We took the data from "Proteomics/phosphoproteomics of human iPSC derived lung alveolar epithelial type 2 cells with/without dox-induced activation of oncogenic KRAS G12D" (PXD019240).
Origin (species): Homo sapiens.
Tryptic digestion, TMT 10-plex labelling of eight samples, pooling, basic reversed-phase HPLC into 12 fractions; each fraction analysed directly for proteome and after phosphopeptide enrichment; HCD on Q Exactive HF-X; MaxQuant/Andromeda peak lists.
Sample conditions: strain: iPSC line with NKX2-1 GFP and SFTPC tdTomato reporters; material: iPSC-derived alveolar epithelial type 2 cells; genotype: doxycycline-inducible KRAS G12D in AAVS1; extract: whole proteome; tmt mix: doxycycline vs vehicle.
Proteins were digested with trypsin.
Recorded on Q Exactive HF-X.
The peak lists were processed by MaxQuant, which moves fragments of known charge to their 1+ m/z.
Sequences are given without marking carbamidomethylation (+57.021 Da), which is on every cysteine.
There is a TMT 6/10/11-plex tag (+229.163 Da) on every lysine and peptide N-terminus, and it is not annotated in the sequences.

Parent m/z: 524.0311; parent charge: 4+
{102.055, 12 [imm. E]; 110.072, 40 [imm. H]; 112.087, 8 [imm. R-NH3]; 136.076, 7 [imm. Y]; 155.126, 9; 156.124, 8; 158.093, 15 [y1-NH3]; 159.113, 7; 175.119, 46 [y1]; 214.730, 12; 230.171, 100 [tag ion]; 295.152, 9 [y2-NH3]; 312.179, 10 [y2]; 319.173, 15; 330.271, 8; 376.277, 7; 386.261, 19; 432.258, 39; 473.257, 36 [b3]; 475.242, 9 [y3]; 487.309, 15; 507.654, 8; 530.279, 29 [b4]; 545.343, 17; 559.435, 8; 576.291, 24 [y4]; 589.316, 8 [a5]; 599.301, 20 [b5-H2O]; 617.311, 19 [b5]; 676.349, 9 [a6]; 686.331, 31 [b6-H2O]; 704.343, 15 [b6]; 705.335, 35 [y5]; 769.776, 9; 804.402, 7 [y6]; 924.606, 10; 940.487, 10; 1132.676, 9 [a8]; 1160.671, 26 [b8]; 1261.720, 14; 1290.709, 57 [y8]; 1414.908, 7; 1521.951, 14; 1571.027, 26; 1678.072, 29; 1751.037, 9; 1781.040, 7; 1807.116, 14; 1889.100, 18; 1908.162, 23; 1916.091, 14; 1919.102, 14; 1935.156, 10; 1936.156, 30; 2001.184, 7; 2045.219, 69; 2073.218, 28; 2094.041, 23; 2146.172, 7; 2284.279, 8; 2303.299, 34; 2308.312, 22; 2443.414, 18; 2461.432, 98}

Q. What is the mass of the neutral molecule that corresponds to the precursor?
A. Using (m/z − 1.00728) × 4, the mass is 2092.095 Da.

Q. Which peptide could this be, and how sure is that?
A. AGDGSSVKEVETYHR - 0.99

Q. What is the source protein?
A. ATPase family AAA domain-containing protein 2 (ATAD2, Q6PL18), residues 56 to 70.

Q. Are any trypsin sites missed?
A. 1; cleavage was missed after K8.

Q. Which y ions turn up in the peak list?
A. y1, y2, y3, y4, y5, y6 and y8.